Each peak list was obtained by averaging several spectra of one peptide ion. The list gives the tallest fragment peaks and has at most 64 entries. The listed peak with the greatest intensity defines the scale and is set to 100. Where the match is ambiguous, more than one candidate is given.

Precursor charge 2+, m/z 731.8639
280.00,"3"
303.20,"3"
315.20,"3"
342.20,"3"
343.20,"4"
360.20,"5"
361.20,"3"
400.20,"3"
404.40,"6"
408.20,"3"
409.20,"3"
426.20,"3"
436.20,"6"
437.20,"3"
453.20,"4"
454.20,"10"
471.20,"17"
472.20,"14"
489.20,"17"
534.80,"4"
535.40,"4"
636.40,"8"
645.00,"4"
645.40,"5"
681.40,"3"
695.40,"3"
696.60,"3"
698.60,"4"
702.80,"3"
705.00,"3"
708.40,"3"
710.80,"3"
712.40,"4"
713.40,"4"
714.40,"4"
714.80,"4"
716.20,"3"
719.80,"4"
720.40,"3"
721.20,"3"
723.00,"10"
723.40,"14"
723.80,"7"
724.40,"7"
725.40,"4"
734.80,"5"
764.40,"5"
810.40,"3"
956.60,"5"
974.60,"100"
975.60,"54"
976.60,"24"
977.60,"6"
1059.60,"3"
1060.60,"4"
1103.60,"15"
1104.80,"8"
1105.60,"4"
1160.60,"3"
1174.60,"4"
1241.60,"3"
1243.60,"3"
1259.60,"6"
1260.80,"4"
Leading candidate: SSNAEPIQTMTVGK
P(correct): 99%
Formula: C60H103N17O23S
Calculated mass: 1461.7133 Da
Bond coverage: 9 of 13
Peak annotations:
303.20: y3
404.40: y4
535.40: y5
636.40: y6
764.40: y7
974.60: y9
1103.60: y10
1174.60: y11
360.20: b4
489.20: b5
1059.60: b10
1160.60: b11
1259.60: b12
956.60: y9-H2O
342.20: b4-H2O
343.20: b4-NH3
471.20: b5-H2O
681.40: b7-H2O
810.40: b8-NH3
1241.60: b12-H2O
723.00: prec-H2O 2+
975.60: y9 M+1

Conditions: The biological material was derived from Danio rerio. Dissociation method: CID. Expect fragment mass errors of up to 0.5 m/z.